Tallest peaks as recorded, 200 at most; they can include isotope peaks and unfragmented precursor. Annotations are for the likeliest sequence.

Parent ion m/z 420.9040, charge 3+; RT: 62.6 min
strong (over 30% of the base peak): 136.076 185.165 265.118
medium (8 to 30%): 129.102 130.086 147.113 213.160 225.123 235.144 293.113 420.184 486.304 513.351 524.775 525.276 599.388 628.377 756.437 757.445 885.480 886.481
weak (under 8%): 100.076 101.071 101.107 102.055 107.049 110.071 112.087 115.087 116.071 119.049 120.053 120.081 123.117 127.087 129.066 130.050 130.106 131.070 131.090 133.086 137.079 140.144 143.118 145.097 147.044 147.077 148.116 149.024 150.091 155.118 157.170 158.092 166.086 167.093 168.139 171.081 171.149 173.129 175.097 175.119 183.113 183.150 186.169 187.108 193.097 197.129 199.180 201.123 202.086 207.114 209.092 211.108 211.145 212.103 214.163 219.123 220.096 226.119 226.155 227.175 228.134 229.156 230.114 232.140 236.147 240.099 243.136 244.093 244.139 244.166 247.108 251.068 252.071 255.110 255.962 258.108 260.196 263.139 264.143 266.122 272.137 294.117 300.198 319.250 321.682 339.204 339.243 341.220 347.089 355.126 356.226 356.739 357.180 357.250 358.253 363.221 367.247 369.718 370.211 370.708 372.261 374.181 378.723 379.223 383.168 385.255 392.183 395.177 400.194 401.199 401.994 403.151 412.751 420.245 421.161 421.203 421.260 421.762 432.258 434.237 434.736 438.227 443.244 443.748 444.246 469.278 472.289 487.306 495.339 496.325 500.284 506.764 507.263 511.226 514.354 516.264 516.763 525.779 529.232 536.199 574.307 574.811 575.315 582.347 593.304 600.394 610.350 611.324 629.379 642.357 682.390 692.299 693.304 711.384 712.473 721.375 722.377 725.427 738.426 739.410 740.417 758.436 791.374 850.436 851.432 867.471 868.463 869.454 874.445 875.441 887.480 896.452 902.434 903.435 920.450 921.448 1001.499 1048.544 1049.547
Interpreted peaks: immonium Q 101.071 | immonium K 101.107 | immonium E 102.055 | immonium R-NH3 112.087 | y1-H2O 129.102 | y1-NH3 130.086 | y1-H2O isotope 130.106 | y1-NH3 isotope 131.090 | immonium Y 136.076 | immonium Y isotope 137.079 | y1 147.113 | y1 isotope 148.116 | int PL-CO 183.150 | a2 185.165 | a2 isotope 186.169 | int PL 211.145 | b2 213.160 | b2 isotope 214.163 | int EQ-CO 230.114 | int VY-CO 235.144 | int VY-CO isotope 236.147 | int EQ-H2O 240.099 | int QD 244.093 | int DR-CO 244.139 | int EQ 258.108 | y2 260.196 | int VY 263.139 | int VY isotope 264.143 | int YE-CO 265.118 | int YE-CO isotope 266.122 | int DR 272.137 | int YE 293.113 | int YE isotope 294.117 | y3 357.250 | y3 isotope 358.253 | int RPL 367.247 | y6-H2O²⁺ 369.718 | y6-NH3²⁺ 370.211 | y6²⁺ 378.723 | y6²⁺ isotope 379.223 | int VYE 392.183 | int QDR 400.194 | int QDR isotope 401.199 | y7-H2O²⁺ 434.237 | y7-H2O²⁺ isotope 434.736 | y7²⁺ 443.244 | y7²⁺ isotope 443.748 | y7²⁺ 2nd isotope 444.246 | y4-H2O 495.339 | y4-NH3 496.325 | y4 513.351 | y4 isotope 514.354 | y8-NH3²⁺ 516.264 | y8-NH3²⁺ isotope 516.763 | y8²⁺ 524.775 | y8²⁺ isotope 525.276 | y8²⁺ 2nd isotope 525.779 | int YEQD 536.199 | y9²⁺ 574.307 | y9²⁺ isotope 574.811 | y9²⁺ 2nd isotope 575.315 | y5 628.377 | y5 isotope 629.379 | y6-H2O 738.426 | y6-NH3 739.410 | y6-NH3 isotope 740.417 | y6 756.437 | y6 isotope 757.445 | y7-H2O 867.471 | y7 885.480 | y7 isotope 886.481 | y7 2nd isotope 887.480 | b8 1001.499 | y8 1048.544 | y8 isotope 1049.547
Best hit: LVYEQDRPLK [confident]
PTMs: none | Elemental formula: C57H93N15O17 | Theoretical neutral mass: 1259.6874 Da | Matched intensity: 72% | Backbone bonds with an ion: 9 of 9 | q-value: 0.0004 | Protein match: Phosphatidylethanolamine-binding protein 1 (PEBP1, P30086) | Protein's organism: Homo sapiens | Observed mass: 1259.690 Da | Order taken from the database: none

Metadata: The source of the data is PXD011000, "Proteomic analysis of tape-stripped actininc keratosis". Taxonomy: Homo sapiens. The study evaluates tape stripping of the stratum corneum as a non-invasive way to profile the skin proteome in actinic keratosis. Tape strips from lesional and normal skin of five patients were analysed by label-free LC-MS/MS, each in two technical replicate injections. Experimental condition: material: skin stratum corneum (tape strip); clinical group: actinic keratosis lesion. Digestion was done with trypsin. The instrument was Q Exactive, and the fragmentation method was HCD.